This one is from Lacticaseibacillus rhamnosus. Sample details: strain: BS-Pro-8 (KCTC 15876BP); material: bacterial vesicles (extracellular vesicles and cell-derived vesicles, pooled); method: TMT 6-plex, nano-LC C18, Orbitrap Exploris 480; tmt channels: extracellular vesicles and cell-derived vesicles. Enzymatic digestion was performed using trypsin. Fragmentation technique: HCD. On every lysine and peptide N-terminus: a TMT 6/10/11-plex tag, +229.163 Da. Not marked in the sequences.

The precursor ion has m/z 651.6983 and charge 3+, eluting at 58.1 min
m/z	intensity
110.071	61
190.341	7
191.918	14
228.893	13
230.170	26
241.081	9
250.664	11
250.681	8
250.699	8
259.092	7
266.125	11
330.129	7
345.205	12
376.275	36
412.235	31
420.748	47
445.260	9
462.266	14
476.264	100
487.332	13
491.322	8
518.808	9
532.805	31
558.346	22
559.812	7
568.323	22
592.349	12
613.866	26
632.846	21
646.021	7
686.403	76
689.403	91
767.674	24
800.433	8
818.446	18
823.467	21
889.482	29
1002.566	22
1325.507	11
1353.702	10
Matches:
1) SAGLQHQLAEPTDK, 99%
Chemical formula: C79[13C]8H143N21[15N]2O27
Calculated mass: 1952.0733 Da
Precursor error: -0.1 ppm
Explained intensity: 73%
Neutral mass: 1952.073 Da
Stretches of unproven order: S1-G3, T12-D13
What each peak is: 476.264 b7(2+) | 689.403 y4 | 686.403 b5 | 110.071 immonium H | 376.275 y1 | 532.805 b8(2+) | 412.235 b6(2+) | 889.482 y6 | 230.170 tag ion | 568.323 b9(2+) | 1002.566 y7 | 558.346 b4 | 823.467 b6 | 632.846 b10(2+) | 818.446 y5 | 345.205 y4(2+) | 592.349 y3 | 266.125 int. QH | 445.260 b3 | 800.433 y5-H2O | 559.812 b9-NH3(2+) | 646.021 p-NH3(3+)